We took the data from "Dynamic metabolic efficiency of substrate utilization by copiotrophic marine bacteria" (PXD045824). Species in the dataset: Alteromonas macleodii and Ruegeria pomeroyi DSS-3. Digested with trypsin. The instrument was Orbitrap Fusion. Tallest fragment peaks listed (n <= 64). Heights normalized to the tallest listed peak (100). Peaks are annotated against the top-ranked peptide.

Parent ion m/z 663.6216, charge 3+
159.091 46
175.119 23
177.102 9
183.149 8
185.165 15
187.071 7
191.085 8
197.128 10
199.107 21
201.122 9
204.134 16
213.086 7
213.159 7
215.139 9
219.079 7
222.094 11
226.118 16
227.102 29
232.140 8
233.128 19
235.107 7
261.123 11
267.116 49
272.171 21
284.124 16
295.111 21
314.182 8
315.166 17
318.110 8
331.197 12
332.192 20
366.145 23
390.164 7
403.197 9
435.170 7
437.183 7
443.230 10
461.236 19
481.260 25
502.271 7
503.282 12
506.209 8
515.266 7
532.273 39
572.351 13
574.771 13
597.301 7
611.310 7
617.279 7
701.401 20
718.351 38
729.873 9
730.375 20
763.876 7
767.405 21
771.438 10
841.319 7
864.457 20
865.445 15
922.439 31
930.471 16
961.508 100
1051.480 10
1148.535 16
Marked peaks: 159.091 imm. W | 204.134 y2 | 267.116 a2 | 284.124 internal ADP | 295.111 b2 | 314.182 y3-18 | 315.166 y3-17 | 318.110 internal MAD | 332.192 y3 | 366.145 b3 | 437.183 b4 | 461.236 y4 | 506.209 b5-18 | 532.273 y5 | 574.771 y10^2+ | 718.351 y6 | 841.319 b8 | 922.439 y8 | 1051.480 y9 | 1148.535 y10
Ranked matches:
1. MYAASMADPEGFWAEQGK 0.99
Modified residues: none; Cleavages seen: 11 of 17; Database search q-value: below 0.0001; Measured neutral mass: 1987.843 Da
Further peaks fit a co-eluting peptide: LPQSAGGVGYVPYENLIGR/3 at m/z 664.02, with 175.119 y1 | 232.140 y2 | 572.351 y5 | 611.310 b7 | 767.405 b9 | 864.457 y7 | 930.471 b10 | 961.508 y8